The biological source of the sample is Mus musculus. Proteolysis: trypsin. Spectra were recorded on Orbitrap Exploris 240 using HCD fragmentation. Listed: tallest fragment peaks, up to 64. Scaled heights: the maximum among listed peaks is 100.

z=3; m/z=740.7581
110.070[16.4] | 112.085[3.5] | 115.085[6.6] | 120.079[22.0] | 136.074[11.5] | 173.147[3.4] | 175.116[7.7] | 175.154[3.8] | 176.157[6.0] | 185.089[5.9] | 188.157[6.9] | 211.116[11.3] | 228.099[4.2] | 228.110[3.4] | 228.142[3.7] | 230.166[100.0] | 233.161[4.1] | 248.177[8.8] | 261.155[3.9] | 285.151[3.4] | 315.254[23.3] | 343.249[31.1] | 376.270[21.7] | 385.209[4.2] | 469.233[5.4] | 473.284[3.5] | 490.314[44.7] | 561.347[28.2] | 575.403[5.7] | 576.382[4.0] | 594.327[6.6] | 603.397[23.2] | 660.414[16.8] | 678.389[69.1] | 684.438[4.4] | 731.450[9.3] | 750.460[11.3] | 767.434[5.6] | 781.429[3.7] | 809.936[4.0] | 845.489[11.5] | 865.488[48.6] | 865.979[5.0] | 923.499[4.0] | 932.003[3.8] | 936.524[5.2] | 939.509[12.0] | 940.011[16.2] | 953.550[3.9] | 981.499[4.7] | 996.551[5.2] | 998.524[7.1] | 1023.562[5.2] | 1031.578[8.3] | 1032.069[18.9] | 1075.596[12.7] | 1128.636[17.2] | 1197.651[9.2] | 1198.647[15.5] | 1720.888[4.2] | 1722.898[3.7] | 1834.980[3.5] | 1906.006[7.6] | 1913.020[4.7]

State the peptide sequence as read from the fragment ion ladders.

From precursor m/z 740.7581 and charge 3+, the neutral mass comes to 2219.252 Da.

y series, C-terminal end first, starting from the mass of water plus a proton (19.018):
y1 376.270: +357.252 = K(+229.16)
y3 561.347: +185.077 = possibly A + N, or G + Q
y4 660.414: +99.067 = V
y5 731.450: +71.036 = A
y6 845.489: +114.039 = N
y(n) 1128.636: +283.147 = possibly P + W
From the last y ion up to MH+: 1091.62 = a stretch that the mass alone does not identify

b series from the N-terminal end, starting value H+ (1.007):
b1 343.249: +342.242 = L/I with the terminal +229.16
b2 490.314: +147.065 = F
b3 603.397: +113.083 = L/I
b4 750.460: +147.063 = F
b5 865.488: +115.028 = D
b6 936.524: +71.036 = A

Joining the ladders at b 936.524 and y 1128.636: 156.11 = R

Partial sequence: [+229.1629]-LFLFDAR(283.147 Da)NAV(185.077 Da)K[+229.1629]. I and L are not distinguished.

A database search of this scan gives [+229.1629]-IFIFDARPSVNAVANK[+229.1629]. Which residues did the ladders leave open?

PSV weighs 283.153, for the gap of 283.147.
AN weighs 185.080, for the gap of 185.077.
Its calculated mass is 2219.283 Da, and the precursor gives 2219.252.

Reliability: 99%
Peak assignments:
112.09,immonium R-NH3
120.08,immonium F
185.09,PS internal
228.14,AR internal
230.17,cleaved tag
233.16,FI-CO internal
261.16,FI internal
285.15,VNA internal
315.25,a1
343.25,b1
376.27,y1
469.23,PSVNA internal
473.28,y2-NH3
490.31,b2
561.35,y3
575.40,a3
603.40,b3
660.41,y4
678.39,y11²⁺
731.45,y5
750.46,b4
845.49,y6
865.49,b5
865.98,b14²⁺
936.52,b6
939.51,y15²⁺
940.01,y15²⁺+i
1075.60,b7-NH3
1128.64,y9